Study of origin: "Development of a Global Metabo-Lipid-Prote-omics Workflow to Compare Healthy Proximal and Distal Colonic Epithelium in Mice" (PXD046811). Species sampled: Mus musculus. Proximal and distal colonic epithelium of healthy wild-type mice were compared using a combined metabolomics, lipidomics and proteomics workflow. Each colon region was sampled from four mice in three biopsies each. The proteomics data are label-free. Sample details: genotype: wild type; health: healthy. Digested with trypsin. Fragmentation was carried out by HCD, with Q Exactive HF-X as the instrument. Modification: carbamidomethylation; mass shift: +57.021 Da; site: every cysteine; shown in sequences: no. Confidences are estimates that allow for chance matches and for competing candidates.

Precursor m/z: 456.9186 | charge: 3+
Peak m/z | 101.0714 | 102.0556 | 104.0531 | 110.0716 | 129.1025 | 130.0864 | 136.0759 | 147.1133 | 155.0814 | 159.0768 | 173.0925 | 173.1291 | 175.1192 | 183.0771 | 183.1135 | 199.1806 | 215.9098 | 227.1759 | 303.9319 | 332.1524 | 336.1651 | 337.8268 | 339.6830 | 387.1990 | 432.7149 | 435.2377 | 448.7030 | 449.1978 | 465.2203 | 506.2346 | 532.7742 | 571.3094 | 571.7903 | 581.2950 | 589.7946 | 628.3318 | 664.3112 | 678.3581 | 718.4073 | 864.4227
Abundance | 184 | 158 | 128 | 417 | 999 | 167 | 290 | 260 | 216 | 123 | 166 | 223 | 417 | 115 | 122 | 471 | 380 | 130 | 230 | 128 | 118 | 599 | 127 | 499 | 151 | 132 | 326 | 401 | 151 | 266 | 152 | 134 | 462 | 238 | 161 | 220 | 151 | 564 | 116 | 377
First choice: LLAQQHPPPPDR
Confidence in the match: 0.99
Mods: none | Monoisotopic mass: 1367.7310 Da | Error: +2.2 ppm | Bond coverage: 5 of 11 | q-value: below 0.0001 | Protein's organism: Mus musculus | Observed mass: 1367.734 Da | Order not shown by the fragments: A3-H6, P10-D11
Matched peaks: y6+ = 678.3581, y3+ = 387.1990, a2+ = 199.1806, y10++ = 571.7903, imm. H = 110.0716, y1+ = 175.1192, y11++ = 628.3318, imm. Q = 101.0714, internal AQQH = 465.2203, b2+ = 227.1759, y6++ = 339.6830